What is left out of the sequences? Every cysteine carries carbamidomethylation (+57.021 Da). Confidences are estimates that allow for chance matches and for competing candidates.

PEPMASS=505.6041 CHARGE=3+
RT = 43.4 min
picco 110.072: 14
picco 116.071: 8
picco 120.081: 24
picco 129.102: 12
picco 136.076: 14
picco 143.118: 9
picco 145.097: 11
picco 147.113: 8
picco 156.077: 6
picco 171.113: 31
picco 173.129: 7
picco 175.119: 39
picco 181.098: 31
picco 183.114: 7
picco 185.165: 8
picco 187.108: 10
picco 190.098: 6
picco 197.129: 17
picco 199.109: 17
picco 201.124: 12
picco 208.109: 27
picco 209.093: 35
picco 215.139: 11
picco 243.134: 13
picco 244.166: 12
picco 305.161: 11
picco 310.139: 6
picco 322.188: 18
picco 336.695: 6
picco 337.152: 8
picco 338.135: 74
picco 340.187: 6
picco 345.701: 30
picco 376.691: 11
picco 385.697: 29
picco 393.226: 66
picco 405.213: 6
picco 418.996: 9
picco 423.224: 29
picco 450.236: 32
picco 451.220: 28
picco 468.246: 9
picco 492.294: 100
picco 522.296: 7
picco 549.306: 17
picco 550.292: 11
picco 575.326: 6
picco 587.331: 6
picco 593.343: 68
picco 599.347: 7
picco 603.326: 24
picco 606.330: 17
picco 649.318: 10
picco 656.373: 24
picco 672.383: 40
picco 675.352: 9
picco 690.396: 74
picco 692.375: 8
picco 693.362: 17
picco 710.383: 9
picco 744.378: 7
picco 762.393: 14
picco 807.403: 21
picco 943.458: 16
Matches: {"QPELVGSNPTVAFR": "secure"}
Modified residues: none; Chemical formula: C67H107N19O21; Theoretical neutral mass: 1513.7889 Da; Share of listed intensity explained: 72%; Backbone bonds with an ion: 7 of 13; Measured neutral mass: 1513.790 Da; Stretches of unproven order: Q1-L4, V5-N8
Fragment ions:
- 120.08: imm. F
- 143.12: int VA-CO
- 171.11: int VA
- 173.13: int TV-CO
- 175.12: y1
- 181.10: int PT-H2O
- 183.11: int TV-H2O
- 199.11: int PT
- 201.12: int TV
- 208.11: b2-H2O
- 209.09: b2-NH3
- 215.14: int EL-CO
- 243.13: int EL
- 305.16: y2-NH3
- 322.19: y2
- 336.70: y6-H2O^2
- 337.15: b3-H2O
- 338.14: b3-NH3
- 340.19: int PEL
- 345.70: y6^2
- 393.23: y3
- 450.24: b4-H2O
- 451.22: b4-NH3
- 468.25: b4
- 492.29: y4
- 549.31: b5-H2O
- 550.29: b5-NH3
- 593.34: y5
- 606.33: b6-H2O
- 672.38: y6-H2O
- 690.40: y6
- 693.36: b7-H2O
- 807.40: b8-H2O

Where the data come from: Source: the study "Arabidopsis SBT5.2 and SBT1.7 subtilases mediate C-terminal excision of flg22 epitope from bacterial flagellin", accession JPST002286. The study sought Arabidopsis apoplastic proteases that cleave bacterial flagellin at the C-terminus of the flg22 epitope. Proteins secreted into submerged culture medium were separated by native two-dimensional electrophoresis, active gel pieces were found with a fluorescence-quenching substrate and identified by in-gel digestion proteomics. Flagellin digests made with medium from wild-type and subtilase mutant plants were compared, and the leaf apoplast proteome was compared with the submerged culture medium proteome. Sample conditions: organism: Arabidopsis thaliana; strain: Columbia; material: submerged culture medium; genotype: wild type; medium: B5 liquid medium with 1% sucrose; extract: Lys-C/trypsin digest. For digestion, trypsin was used. Spectra from Q Exactive, fragmentation method HCD.